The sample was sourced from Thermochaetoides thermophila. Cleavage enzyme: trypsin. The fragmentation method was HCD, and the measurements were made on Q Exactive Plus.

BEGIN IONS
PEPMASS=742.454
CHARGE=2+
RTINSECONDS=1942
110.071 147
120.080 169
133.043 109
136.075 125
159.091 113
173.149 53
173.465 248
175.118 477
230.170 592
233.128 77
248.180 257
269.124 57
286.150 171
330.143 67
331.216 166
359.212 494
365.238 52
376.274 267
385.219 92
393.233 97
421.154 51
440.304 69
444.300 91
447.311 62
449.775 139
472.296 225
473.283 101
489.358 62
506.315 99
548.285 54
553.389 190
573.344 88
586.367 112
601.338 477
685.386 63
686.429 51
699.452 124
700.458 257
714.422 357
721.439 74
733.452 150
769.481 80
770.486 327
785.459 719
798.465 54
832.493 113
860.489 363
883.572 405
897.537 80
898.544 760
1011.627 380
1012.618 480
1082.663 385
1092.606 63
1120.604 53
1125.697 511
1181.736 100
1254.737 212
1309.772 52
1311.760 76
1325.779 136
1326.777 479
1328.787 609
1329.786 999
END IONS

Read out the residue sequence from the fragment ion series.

Precursor m/z 742.454 at 2+ works out to 1482.893 Da neutral mass.

Stepping through the y ions from the C-terminus, beginning from water plus a proton (19.018):
y1 175.118: +156.100 = R
y ion 473.283: +298.165 = a gap of unknown composition
y ion 586.367: +113.084 = L/I
y ion 699.452: +113.085 = L/I
y ion 770.486: +71.034 = A
y ion 883.572: +113.086 = L/I
y ion 1012.618: +129.046 = E
y ion 1125.697: +113.079 = L/I
From the end of the y ladder to the whole peptide (MH+): 358.20 = E with the terminal +229.16

Reading the b ions from the N-terminus, with a proton (1.007) as the start:
b1 359.212: +358.205 = E with the terminal +229.16
b2 472.296: +113.084 = L/I
b3 601.338: +129.042 = E
b4 714.422: +113.084 = L/I
b5 785.459: +71.037 = A
b6 898.544: +113.085 = L/I
b7 1011.627: +113.083 = L/I
b8 1082.663: +71.036 = A
b9 1181.736: +99.073 = V
The last b ion falls 284.15 short of MH+ minus water, which corresponds to a gap that may be Q + R (this step gives no order)

The complement of y 175.118 lies 128.05 from b 1181.736: Q

The peptide matched here is [+229.1629]-ELEIALLAVQR; its mass is calculated as 1482.897 Da. Caveat: nothing in these steps tells L from I.

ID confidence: almost certain
Peak labels: 175.118 (y1), 230.170 (cleaved tag), 286.150 (y2-NH3), 331.216 (a1), 359.212 (b1), 385.219 (y3-NH3), 444.300 (a2), 472.296 (b2), 473.283 (y4), 573.344 (a3), 586.367 (y5), 601.338 (b3), 686.429 (a4), 699.452 (y6), 714.422 (b4), 733.452 (prec-H2O++), 770.486 (y7), 785.459 (b5), 883.572 (y8), 898.544 (b6), 1011.627 (b7), 1012.618 (y9), 1082.663 (b8), 1125.697 (y10), 1181.736 (b9)